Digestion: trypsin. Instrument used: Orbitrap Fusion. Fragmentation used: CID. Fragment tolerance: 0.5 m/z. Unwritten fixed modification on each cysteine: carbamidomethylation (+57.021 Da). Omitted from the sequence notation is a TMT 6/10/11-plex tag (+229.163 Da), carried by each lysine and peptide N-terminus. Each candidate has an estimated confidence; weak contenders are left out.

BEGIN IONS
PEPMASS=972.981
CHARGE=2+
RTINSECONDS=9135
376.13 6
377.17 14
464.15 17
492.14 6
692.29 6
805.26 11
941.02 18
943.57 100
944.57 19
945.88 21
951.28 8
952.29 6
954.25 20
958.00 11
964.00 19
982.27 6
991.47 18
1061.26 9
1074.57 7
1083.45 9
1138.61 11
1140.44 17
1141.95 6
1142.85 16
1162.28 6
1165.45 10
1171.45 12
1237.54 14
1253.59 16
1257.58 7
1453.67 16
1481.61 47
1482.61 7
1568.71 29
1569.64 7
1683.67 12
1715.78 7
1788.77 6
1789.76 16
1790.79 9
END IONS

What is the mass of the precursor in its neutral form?
Applying (m/z − 1.00728) × 2 yields 1943.947 Da.

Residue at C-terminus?
Arginine, symbol R.

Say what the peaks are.
492.14: y(4), 954.25: y(8), 1083.45: y(9), 1140.44: y(10), 1253.59: y(11), 1481.61: y(13), 1568.71: y(14), 377.17: b(1), 464.15: b(2), 692.29: b(4), 805.26: b(5), 991.47: b(7), 1138.61: b(8), 1237.54: b(9), 1453.67: b(11), 1683.67: b(13), 964.00: precursor-18^2, 1482.61: y(13)+i, 1569.64: y(14)+i

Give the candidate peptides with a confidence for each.
FSPMLGEFVSETESR [confident, 99%]

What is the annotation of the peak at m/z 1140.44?
m/z 1140.44, ion y(10), the last 10 residues (GEFVSETESR), charge 1+.